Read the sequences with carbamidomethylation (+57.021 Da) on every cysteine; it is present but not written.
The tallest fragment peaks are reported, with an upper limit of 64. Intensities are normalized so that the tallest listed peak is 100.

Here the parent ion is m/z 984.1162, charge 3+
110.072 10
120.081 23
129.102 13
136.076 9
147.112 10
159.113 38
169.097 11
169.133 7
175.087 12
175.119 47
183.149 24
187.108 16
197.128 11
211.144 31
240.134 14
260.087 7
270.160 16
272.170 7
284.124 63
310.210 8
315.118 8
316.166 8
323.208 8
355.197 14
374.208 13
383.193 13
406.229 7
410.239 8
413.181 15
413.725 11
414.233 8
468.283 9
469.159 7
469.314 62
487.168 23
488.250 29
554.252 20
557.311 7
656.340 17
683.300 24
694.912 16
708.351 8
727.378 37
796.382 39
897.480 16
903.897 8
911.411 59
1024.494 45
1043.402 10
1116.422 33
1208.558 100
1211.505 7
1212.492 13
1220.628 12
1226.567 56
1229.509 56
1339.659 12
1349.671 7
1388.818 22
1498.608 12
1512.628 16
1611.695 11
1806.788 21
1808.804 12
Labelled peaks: 110.072 -> immonium H; 120.081 -> immonium F; 136.076 -> immonium Y; 159.113 -> a(2); 169.097 -> b(2)-H2O; 175.119 -> y(1); 183.149 -> int(IP-CO); 187.108 -> b(2); 211.144 -> int(IP); 284.124 -> b(3)-H2O; 316.166 -> int(IW[+15.9949]); 383.193 -> int(PADV); 554.252 -> y(4); 683.300 -> y(5); 796.382 -> y(6); 911.411 -> y(7); 1024.494 -> y(8); 1116.422 -> b(10); 1208.558 -> y(9)-H2O; 1211.505 -> b(11)-H2O; 1212.492 -> b(11)-NH3; 1226.567 -> y(9); 1229.509 -> b(11); 1339.659 -> y(10); 1512.628 -> b(14); 1611.695 -> b(15)
Assignment: SVDNGFDEHDIPADVIW[+15.9949]LDIEYTDR
Probability: 0.90
PTMs: oxidation on W17
Elemental formula: C130H188N32O47
Order not shown by the fragments: S1-V2, D3-D10, P12-D14, Y22-D24

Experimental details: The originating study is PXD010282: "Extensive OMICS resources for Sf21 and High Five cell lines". The study's record names Spodoptera frugiperda and Trichoplusia ni. Cleaved with trypsin. Fragments with a clear isotope pattern were recalculated as singly charged ions.